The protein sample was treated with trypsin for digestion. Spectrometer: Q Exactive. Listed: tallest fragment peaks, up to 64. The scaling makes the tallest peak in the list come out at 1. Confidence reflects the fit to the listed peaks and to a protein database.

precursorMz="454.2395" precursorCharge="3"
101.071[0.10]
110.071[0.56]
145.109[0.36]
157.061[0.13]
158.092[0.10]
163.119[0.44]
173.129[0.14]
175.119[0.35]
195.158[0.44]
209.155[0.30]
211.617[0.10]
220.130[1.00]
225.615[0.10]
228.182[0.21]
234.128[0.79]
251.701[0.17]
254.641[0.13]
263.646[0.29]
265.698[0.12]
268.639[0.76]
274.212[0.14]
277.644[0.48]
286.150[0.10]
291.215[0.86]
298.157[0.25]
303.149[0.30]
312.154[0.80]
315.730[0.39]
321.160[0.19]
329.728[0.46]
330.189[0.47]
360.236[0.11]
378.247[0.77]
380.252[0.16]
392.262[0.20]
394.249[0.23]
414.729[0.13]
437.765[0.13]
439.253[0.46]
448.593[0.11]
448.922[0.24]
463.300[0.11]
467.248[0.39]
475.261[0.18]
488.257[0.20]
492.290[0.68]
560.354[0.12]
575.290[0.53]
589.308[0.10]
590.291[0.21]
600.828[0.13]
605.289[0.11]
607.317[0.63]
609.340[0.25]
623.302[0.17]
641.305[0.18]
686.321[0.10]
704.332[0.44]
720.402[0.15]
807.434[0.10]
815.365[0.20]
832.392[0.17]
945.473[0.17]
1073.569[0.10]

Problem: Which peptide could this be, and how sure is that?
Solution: [+144.1021]-ANHSSLDNSK[+144.1021], firm

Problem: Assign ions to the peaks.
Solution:
  110.071 imm. H
  145.109 tag ion
  225.615 b(3)-NH3 2+
  234.128 b(3) 2+
  268.639 b(4)-H2O 2+
  277.644 b(4) 2+
  291.215 y(1)
  312.154 b(5)-H2O 2+
  321.160 b(5) 2+
  330.189 b(2)
  360.236 y(2)-H2O
  378.247 y(2)
  439.253 a(3)
  467.248 b(3)
  475.261 y(3)-NH3
  492.290 y(3)
  589.308 y(4)-H2O
  590.291 y(4)-NH3
  607.317 y(4)
  623.302 b(5)-H2O
  720.402 y(5)
  807.434 y(6)

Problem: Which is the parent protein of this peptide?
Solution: Ciliary microtubule inner protein 4 (Cimip4, Q9D9J2), residues 31 to 40.

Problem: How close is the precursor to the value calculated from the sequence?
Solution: The mass error is -1.4 ppm, as the calculated m/z is 454.2402.

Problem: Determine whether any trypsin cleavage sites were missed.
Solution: Missed cleavages: none.

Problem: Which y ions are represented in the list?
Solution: y1, y2, y3, y4, y5 and y6.